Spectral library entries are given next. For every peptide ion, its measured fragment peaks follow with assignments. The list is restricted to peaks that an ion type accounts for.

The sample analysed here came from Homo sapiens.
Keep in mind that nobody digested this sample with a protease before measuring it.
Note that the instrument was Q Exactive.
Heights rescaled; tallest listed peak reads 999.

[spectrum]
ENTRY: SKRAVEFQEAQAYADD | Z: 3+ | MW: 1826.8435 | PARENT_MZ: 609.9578
mass	Abundance	ion
1579.796	71	b14
1508.753	173	b13
1490.731	58	b13-H2O
1480.754	53	a13
1345.689	999	b12
1327.664	179	b12-H2O
1274.634	736	b11
1257.630	134	b11-NH3
1146.583	616	b10
1129.566	72	b10-NH3
1075.556	319	b9
1057.536	32	b9-H2O
946.515	206	b8
818.455	82	b7
671.383	107	b6
628.820	37	b11-H2O++
564.795	37	b10-H2O++
542.342	67	b5
405.177	41	internal EFQ
387.165	28	internal EFQ-H2O
350.135	79	internal YAD
329.145	60	internal QEA
320.109	78	y3
311.136	34	internal QEA-H2O
302.098	48	y3-H2O
276.134	45	internal FQ
271.140	30	internal AQA
249.072	508	y2
235.107	82	internal AY
231.061	146	y2-H2O
207.112	83	internal AY-CO
200.103	86	internal AQ
187.071	200	internal AD
159.077	58	internal AD-CO
136.076	502	imm(Y)
134.045	269	y1
120.079	43	imm(F)
ID confidence: 99%

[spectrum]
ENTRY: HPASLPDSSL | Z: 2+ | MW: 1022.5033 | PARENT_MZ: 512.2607
mass	Abundance	ion
892.415	288	b9
874.404	566	b9-H2O
864.427	51	a9
805.382	309	b8
787.373	968	b8-H2O
718.352	590	b7
700.341	492	b7-H2O
581.295	63	internal PASLPD
518.245	101	y5
506.272	999	b5
500.235	61	y5-H2O
488.262	823	b5-H2O
478.278	143	a5
393.189	89	b4
375.178	80	b4-H2O
369.214	54	internal PASL
300.120	109	internal PDS
288.145	302	b3-H2O
282.108	270	internal PDS-H2O
256.129	55	internal PAS
235.119	562	b2
219.134	521	y2
213.087	372	internal PD
201.124	98	y2-H2O
185.092	70	internal PD-CO
175.071	105	internal SS
147.077	56	internal SS-CO
132.102	399	y1
ID confidence: 99%

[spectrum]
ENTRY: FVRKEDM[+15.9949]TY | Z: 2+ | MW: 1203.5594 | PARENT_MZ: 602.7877
mass	Abundance	ion
1204.566	999	parent
1023.488	122	b8
1005.485	191	b8-H2O
995.502	195	a8
958.429	47	y7
922.443	146	b7
905.424	15	b7-NH3
904.434	18	b7-H2O
894.434	34	y7-CH4SO
858.447	652	b7-CH4SO
775.409	474	b6
758.392	23	b6-NH3
757.402	61	b6-H2O
747.413	41	a6
660.384	79	b5
632.386	22	a5
531.344	55	b4
461.724	46	b7++
452.722	16	b7-H2O++
430.166	21	y3
412.154	26	y3-H2O
403.245	50	b3
283.129	133	y2
265.118	55	y2-H2O
247.145	32	b2
219.149	157	a2
182.081	86	y1
136.076	73	imm(Y)
ID confidence: 99%